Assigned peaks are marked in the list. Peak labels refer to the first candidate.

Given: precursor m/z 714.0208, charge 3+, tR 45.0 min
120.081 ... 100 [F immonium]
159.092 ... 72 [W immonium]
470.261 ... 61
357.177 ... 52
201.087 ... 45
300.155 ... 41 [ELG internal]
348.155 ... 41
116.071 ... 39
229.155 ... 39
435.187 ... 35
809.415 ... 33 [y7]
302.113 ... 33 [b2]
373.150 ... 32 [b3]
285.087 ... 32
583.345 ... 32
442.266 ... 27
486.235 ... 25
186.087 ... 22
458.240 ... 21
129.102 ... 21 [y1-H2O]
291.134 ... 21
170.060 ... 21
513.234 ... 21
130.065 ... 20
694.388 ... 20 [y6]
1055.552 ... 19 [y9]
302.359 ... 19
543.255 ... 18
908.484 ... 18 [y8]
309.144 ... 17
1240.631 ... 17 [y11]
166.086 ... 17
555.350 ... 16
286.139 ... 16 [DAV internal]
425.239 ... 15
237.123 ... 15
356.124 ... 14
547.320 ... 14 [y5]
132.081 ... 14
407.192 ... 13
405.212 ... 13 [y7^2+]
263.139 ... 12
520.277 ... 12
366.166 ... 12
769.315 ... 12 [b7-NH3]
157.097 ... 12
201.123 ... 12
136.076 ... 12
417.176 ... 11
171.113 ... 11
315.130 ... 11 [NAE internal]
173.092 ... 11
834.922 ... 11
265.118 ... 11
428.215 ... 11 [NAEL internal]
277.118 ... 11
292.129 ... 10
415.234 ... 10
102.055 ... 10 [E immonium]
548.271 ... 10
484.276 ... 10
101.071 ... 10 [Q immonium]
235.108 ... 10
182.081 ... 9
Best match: WDAVNAELGQFVDFSANKK with an M+1 precursor, fair, 80% / WDAVN[+0.9840]AELGQFVDFSANKK, speculative, 10%
Precursor neutral mass: 2139.041 Da (M+1 peak)

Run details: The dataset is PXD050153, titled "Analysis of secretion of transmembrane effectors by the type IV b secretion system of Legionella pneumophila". The material is from Legionella pneumophila. Proteolysis was carried out with trypsin. How were the spectra acquired? On Q Exactive, using HCD.